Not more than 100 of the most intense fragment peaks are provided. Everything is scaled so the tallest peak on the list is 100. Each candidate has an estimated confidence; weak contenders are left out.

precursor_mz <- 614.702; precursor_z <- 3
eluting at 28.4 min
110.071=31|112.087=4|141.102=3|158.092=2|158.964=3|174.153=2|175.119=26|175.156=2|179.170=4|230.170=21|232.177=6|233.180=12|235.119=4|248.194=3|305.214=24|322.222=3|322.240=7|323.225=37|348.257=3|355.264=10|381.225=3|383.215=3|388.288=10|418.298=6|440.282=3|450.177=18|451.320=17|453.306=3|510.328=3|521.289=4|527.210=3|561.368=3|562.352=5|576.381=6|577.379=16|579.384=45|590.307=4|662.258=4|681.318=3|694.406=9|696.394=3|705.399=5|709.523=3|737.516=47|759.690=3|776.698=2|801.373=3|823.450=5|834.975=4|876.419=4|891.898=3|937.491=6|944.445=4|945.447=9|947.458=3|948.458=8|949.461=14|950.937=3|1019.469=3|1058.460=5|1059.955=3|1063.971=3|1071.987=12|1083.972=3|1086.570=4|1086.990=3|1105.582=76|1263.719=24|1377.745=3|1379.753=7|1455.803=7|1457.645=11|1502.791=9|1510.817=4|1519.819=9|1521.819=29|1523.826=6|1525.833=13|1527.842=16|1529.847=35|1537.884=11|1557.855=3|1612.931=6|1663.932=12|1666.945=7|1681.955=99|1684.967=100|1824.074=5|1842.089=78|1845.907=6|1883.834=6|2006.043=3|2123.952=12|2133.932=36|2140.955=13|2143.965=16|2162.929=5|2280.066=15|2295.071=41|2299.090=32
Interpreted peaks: tag ion (305.214) | y1 (451.320) | b3++ (453.306) | b4++ (510.328) | y2-H2O (561.368) | y2-NH3 (562.352) | y2 (579.384) | y3 (694.406) | b7++ (696.394) | a1 (709.523) | b1 (737.516) | y4 (823.450) | y5 (937.491) | y7 (1105.582) | b6 (1263.719) | prec (1842.089)
Sequence: [TMTpro]-K[TMTpro]PANEDQK[TMTpro] (0.99)
Mods: a TMTpro tag on the N-terminus, a TMTpro tag on K1 and a TMTpro tag on K8
Formula: C62[13C]21H139N15[15N]6O24
Calculated monoisotopic mass: 1841.0828 Da
Bonds covered: 6 of 7
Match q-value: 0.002
Protein: 60 kDa heat shock protein, mitochondrial (Hspd1, P63039)
Organism: Rattus norvegicus
Peptide ends: one end was not made by the enzyme
Stretches of unproven order: P2-A3

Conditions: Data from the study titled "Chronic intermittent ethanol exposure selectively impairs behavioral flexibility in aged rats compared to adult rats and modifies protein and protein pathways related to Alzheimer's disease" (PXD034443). Sampled organism(s): Rattus norvegicus. Sample details: material: hippocampus; time: aged (70 weeks old at start); tmt mix: ethanol gavage and water gavage rats; fraction: 6. Cleavage enzyme: trypsin. Instrument of acquisition: Q Exactive HF.